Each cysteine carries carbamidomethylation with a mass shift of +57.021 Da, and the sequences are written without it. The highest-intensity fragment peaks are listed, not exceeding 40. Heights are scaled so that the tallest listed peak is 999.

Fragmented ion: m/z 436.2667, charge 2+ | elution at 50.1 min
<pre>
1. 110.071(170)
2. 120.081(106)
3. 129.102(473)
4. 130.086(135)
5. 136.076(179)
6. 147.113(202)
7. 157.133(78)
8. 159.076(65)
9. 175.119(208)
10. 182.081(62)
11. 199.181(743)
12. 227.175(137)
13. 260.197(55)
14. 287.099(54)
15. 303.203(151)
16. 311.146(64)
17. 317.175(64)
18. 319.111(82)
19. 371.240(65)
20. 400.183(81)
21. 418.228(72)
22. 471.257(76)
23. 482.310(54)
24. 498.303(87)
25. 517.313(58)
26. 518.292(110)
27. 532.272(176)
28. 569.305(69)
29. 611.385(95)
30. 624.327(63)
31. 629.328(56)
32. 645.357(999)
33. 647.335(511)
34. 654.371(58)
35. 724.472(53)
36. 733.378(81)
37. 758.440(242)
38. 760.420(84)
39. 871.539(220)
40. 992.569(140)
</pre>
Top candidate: LILNDGVK, high, 99%
Modifications: none | Precursor mass error: +1.6 ppm | Share of listed intensity explained: 54% | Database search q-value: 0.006 | Precursor neutral mass: 870.519 Da | Stretches of unproven order: G6-V7
Peak labels:
<pre>
1. 110.071(170) (unknown)
2. 120.081(106) (unknown)
3. 129.102(473) (y1-H2O)
4. 130.086(135) (y1-NH3)
5. 136.076(179) (unknown)
6. 147.113(202) (y1)
7. 157.133(78) (unknown)
8. 159.076(65) (unknown)
9. 175.119(208) (unknown)
10. 182.081(62) (unknown)
11. 199.181(743) (a2)
12. 227.175(137) (b2)
13. 260.197(55) (unknown)
14. 287.099(54) (internal NDG)
15. 303.203(151) (y3)
16. 311.146(64) (unknown)
17. 317.175(64) (unknown)
18. 319.111(82) (unknown)
19. 371.240(65) (unknown)
20. 400.183(81) (internal LNDG)
21. 418.228(72) (y4)
22. 471.257(76) (unknown)
23. 482.310(54) (unknown)
24. 498.303(87) (unknown)
25. 517.313(58) (unknown)
26. 518.292(110) (unknown)
27. 532.272(176) (y5)
28. 569.305(69) (unknown)
29. 611.385(95) (unknown)
30. 624.327(63) (unknown)
31. 629.328(56) (unknown)
32. 645.357(999) (y6)
33. 647.335(511) (unknown)
34. 654.371(58) (unknown)
35. 724.472(53) (unknown)
36. 733.378(81) (unknown)
37. 758.440(242) (y7)
38. 760.420(84) (unknown)
39. 871.539(220) (unknown)
40. 992.569(140) (unknown)
</pre>

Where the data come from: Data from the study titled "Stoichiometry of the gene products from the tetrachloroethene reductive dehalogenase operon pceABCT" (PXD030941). The protein sample was treated with trypsin for digestion. Measured on Orbitrap Exploris 480.